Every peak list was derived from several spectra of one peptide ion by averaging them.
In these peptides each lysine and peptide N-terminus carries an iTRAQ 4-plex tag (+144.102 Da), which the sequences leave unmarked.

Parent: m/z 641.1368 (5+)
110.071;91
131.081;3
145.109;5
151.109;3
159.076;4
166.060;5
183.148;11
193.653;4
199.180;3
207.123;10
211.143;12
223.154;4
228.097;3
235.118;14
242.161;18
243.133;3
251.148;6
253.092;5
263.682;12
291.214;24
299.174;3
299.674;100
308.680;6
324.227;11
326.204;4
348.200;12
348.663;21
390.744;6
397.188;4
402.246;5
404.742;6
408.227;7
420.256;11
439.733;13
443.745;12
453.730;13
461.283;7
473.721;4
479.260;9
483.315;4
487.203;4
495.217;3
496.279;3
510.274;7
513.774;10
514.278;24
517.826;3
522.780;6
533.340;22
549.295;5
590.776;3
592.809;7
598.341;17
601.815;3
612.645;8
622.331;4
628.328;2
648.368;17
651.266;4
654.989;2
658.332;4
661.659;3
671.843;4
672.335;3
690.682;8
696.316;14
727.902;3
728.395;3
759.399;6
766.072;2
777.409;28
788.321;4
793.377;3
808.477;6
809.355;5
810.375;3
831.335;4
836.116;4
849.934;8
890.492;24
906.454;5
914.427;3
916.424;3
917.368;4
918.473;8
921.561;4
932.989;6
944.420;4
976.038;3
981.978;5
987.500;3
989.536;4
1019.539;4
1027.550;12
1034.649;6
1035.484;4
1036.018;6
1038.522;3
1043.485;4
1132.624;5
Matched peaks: 291.214 y_1+; 420.256 y_2+; 533.340 y_3+; 648.368 y_4+; 777.409 y_5+; 890.492 y_6+; 1027.550 y_7+; 514.278 y_7++; 727.902 y_12++; 849.934 y_14++; 612.645 y_15+++; 658.332 y_16+++; 690.682 y_17+++; 766.072 y_19+++; 836.116 y_21+++; 151.109 b_1++; 696.316 b_4+; 348.663 b_4++; 793.377 b_5+; 397.188 b_5++; 906.454 b_6+; 453.730 b_6++; 1019.539 b_7+; 510.274 b_7++; 1132.624 b_8+; 981.978 b_16++; 654.989 b_16+++; 1038.522 b_17++; 402.246 y_2-H2O+; 759.399 y_5-H2O+; 483.315 b_3-H3PO4+; 242.161 b_3-H3PO4++; 598.341 b_4-H3PO4+; 299.674 b_4-H3PO4++; 348.200 b_5-H3PO4++; 808.477 b_6-H3PO4+; 404.742 b_6-H3PO4++; 921.561 b_7-H3PO4+; 461.283 b_7-H3PO4++; 1034.649 b_8-H3PO4+; 517.826 b_8-H3PO4++; 932.989 b_16-H3PO4++; 989.536 b_17-H3PO4++; 131.081 int(TG-CO); 159.076 int(TG); 183.148 int(PL-CO); 207.123 int(PH-CO); 211.143 int(PL); 223.154 int(HL-CO); 235.118 int(PH); 243.133 int(LE); 251.148 int(HL); 253.092 int(HD); 324.227 int(PLL); 479.260 int(VHLE); 487.203 int(PHHD); 495.217 int(HLED); 110.071 immonium H; 145.109 tag ion; 728.395 y_12++ iso1
Candidate: RLS(ph)DPLLLPHHDETGGLVHLEDLEK [firm]
Monoisotopic mass: 3200.6475 Da
Protein: Protein phosphatase Slingshot homolog 1 (Ssh1, Q76I79)
Taxon: Mus musculus
Stretches of unproven order: L2-D4, D12-E13, T14-G16

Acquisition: The sample material stems from Mus musculus. Spectra were acquired by HCD fragmentation.